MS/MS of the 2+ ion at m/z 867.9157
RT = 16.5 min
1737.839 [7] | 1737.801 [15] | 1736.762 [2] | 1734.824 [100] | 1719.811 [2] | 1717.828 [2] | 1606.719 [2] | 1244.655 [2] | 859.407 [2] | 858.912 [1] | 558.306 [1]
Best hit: (-17.03)-QYTDEAPKKTAEENK
How sure: possible
Other possibilities: n/a
What each peak is: y10(2+) = 558.306; y11 = 1244.655; precursor-H2O(2+) = 858.912; precursor-NH3(2+) = 859.407; precursor = 1734.824

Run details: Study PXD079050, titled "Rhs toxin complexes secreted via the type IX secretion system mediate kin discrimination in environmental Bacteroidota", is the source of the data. Sampled organism(s): Chryseobacterium nematophagum. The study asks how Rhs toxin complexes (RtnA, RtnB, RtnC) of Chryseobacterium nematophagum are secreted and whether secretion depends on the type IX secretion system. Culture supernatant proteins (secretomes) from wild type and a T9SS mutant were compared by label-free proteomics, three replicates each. Conditions of this sample: material: culture supernatant (secreted proteins); time: overnight culture; extract: TCA precipitation. Cleavage enzyme: trypsin. The measurements were made on timsTOF HT.